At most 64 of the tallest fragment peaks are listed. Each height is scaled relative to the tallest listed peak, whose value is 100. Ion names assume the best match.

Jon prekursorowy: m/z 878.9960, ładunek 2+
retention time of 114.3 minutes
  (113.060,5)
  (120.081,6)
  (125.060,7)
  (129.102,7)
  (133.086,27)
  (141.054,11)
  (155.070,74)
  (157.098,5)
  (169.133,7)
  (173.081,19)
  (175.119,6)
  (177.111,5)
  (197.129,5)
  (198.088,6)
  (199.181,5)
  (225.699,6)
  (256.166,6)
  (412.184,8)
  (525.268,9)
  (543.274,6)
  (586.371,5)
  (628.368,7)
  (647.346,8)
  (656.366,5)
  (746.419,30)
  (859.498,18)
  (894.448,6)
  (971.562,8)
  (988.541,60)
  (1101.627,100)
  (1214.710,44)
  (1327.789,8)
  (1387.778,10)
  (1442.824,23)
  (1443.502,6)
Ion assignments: 129.102 [int GV-CO], 157.098 [int GV], 175.119 [y1], 198.088 [b3-H2O], 412.184 [b5-H2O], 525.268 [b6-H2O], 543.274 [b6], 628.368 [a7], 647.346 [y6], 656.366 [b7], 746.419 [y7], 859.498 [y8], 988.541 [y9], 1101.627 [y10], 1214.710 [y11], 1327.789 [y12], 1442.824 [y13]
Peptide matches:
1. GTGVDLIIEIVNSIASR (confidence 99%)
Share of listed intensity explained: 62%; Protein match: HECT-type E3 ubiquitin transferase (A0A3Q7G962); Protein's organism: Solanum lycopersicum; Measured neutral mass: 1755.977 Da

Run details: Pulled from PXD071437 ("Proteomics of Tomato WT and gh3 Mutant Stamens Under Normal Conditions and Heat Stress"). The sample originates from Solanum lycopersicum. The sample: strain: Micro-Tom; material: stamens from 10 mm floral buds. Proteins were digested with trypsin. Instrument | Q Exactive.